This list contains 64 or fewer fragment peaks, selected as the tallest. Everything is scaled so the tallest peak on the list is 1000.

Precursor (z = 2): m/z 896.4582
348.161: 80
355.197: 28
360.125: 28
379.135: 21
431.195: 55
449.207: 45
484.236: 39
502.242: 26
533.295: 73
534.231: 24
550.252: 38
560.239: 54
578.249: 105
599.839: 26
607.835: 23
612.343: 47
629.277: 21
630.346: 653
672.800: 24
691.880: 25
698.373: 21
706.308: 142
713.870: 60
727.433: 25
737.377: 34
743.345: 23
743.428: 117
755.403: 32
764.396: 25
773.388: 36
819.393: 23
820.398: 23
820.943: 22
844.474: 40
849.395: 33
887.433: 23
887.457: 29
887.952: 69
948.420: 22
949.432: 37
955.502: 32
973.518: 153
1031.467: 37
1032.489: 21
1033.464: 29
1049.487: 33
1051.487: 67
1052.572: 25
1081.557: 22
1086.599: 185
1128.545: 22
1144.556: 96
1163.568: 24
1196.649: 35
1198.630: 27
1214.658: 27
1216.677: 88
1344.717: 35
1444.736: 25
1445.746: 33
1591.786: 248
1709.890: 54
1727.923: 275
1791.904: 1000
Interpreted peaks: 348.161 = b3; 355.197 = int PKE; 431.195 = b4-H2O; 449.207 = b4; 533.295 = y4; 550.252 = a5; 560.239 = b5-H2O; 578.249 = b5; 607.835 = y10 2+; 612.343 = y5-H2O; 630.346 = y5; 706.308 = b6; 713.870 = y12-H2O 2+; 743.428 = y6; 819.393 = b7; 820.398 = b7 iso1; 844.474 = y7; 887.457 = precursor-H2O 2+; 887.952 = precursor-NH3 2+; 948.420 = b8; 955.502 = y8-H2O; 973.518 = y8; 1031.467 = b9-H2O; 1049.487 = b9; 1086.599 = y9; 1144.556 = b10-H2O; 1196.649 = y10-H2O; 1214.658 = y10; 1444.736 = y12; 1445.746 = y12 iso1; 1591.786 = y13; 1791.904 = precursor
Proposed peptides: {"SIM(+15.99)TEQLETIPKEEK": 0.99}
Modified residues: oxidation on M3
Theoretical neutral mass: 1790.8972 Da
From protein: Microtubule-associated protein 2 (MAP2, P11137)
Organism: Homo sapiens
Observed mass: 1790.902 Da
Order not fixed by the main ion series: S1-I2, K12-K15

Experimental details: The sample derives from Homo sapiens. The sample: material: cerebral cortex; clinical group: Alzheimer disease; extract: sarkosyl-insoluble fraction. Peptides were produced with trypsin as the protease. What were the spectra measured on? timsTOF Pro.